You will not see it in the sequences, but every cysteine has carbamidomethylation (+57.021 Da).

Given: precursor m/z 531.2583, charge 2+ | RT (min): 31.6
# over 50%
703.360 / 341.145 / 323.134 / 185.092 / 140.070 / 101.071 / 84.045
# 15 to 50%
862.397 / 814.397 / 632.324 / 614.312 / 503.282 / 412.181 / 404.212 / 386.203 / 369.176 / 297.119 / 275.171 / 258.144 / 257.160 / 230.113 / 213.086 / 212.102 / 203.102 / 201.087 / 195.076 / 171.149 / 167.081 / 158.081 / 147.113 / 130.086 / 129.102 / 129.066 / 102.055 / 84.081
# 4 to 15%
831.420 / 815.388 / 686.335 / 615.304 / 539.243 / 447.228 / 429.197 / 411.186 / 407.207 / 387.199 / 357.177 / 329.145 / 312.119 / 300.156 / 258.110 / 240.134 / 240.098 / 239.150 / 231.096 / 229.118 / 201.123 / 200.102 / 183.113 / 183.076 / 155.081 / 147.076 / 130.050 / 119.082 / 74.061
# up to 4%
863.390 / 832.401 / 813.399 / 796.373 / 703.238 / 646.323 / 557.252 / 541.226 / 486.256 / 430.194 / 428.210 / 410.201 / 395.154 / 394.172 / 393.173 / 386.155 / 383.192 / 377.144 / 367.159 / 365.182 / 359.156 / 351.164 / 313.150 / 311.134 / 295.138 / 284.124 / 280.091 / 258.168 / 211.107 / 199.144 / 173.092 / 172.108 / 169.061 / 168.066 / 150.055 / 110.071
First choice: ETQAEVEQK
Est. probability: 0.99
Alternatives: n/a
Mods: none | Formula: C43H72N12O19 | Matched intensity: 67% | Backbone bonds with an ion: 7 of 8 | Measured neutral mass: 1060.502 Da
Ions assigned: 74.06 is immonium T; 84.05 is immonium E-H2O; 84.08 is immonium K-NH3; 101.07 is immonium Q; 102.06 is a1; 129.10 is y1-H2O; 130.09 is y1-NH3; 147.11 is y1; 172.11 is int(QA-CO); 173.09 is int(AE-CO); 183.08 is int(AE-H2O); 200.10 is int(QA); 201.09 is int(AE); 201.12 is int(EV-CO); 203.10 is a2; 211.11 is int(EV-H2O); 212.10 is int(TQ-H2O); 213.09 is b2-H2O; 229.12 is int(EV); 230.11 is int(TQ); 231.10 is b2; 240.10 is int(EQ-H2O); 257.16 is y2-H2O; 258.11 is int(EQ); 258.14 is y2-NH3; 275.17 is y2; 300.16 is int(AEV); 311.13 is int(QAE-H2O); 329.15 is int(QAE); 341.15 is b3-H2O; 357.18 is int(VEQ); 359.16 is b3; 386.20 is y3-H2O; 404.21 is y3; 407.21 is y7-H2O^2; 412.18 is b4-H2O; 428.21 is int(QAEV); 429.20 is int(AEVE); 430.19 is b4; 486.26 is y4-NH3; 503.28 is y4; 541.23 is b5-H2O; 614.31 is y5-H2O; 615.30 is y5-NH3; 632.32 is y5; 686.34 is y6-NH3; 703.36 is y6; 814.40 is y7-NH3; 831.42 is y7

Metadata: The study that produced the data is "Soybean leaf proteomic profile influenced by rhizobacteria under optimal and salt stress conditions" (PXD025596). The sample originates from Glycine max. Sample conditions: material: leaf; setting: growth chamber, vermiculite; time: 28 days after planting. Digestion protease: trypsin. Data were collected on Q Exactive HF.